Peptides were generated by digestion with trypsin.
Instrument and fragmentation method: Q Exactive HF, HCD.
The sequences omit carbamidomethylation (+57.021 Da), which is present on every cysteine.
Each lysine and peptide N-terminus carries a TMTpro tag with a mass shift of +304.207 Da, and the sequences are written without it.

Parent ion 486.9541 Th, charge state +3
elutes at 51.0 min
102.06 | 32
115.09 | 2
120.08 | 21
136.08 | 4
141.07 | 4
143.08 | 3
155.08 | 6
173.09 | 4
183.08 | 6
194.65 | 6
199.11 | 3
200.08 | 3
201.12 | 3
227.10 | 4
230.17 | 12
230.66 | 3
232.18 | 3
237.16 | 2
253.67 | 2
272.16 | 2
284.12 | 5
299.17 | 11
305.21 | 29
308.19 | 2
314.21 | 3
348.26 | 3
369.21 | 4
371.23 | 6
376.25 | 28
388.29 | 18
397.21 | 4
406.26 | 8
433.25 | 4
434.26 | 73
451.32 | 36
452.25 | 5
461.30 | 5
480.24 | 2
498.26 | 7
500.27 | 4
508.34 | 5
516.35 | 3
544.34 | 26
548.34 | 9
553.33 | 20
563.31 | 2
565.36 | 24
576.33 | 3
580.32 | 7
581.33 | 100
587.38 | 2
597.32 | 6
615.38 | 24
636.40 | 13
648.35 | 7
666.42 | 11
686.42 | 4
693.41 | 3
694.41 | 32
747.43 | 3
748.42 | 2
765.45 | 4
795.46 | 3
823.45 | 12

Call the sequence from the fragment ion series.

The precursor sits at m/z 486.9541 with charge 3+, so the neutral mass is 1457.840 Da.

y ladder (C-terminus first), start = water + proton (19.018):
y1 451.32: +432.30 = K(+304.21)
y2 565.36: +114.04 = N
y3 636.40: +71.04 = A
y4 765.45: +129.05 = E
Taking the last y ion from MH+ leaves 693.40 = a stretch that the mass alone does not identify

b ions in order from the N-terminus, measured from a proton (1.007):
b1 434.26: +433.25 = E with the terminal +304.21
b2 581.33: +147.07 = F
b3 694.41: +113.08 = L/I
b4 823.45: +129.04 = E
Remainder from the last b ion to MH+ minus water: 617.39 = a stretch that the mass alone does not identify

The match is the peptide EFIEANK. Its calculated mass is 1457.838 Da. The masses do not tell L from I, so that choice is not read from the ladders.

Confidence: almost certain, 99%
Fragment assignments:
immonium E	102.06
immonium F	120.08
cleaved tag	305.21
a1	406.26
b1	434.26
y1	451.32
y2-17	548.34
a2	553.33
b2-18	563.31
y2	565.36
b2	581.33
y3	636.40
a3	666.42
b3	694.41
y4-18	747.43
y4-17	748.42
y4	765.45
a4	795.46
b4	823.45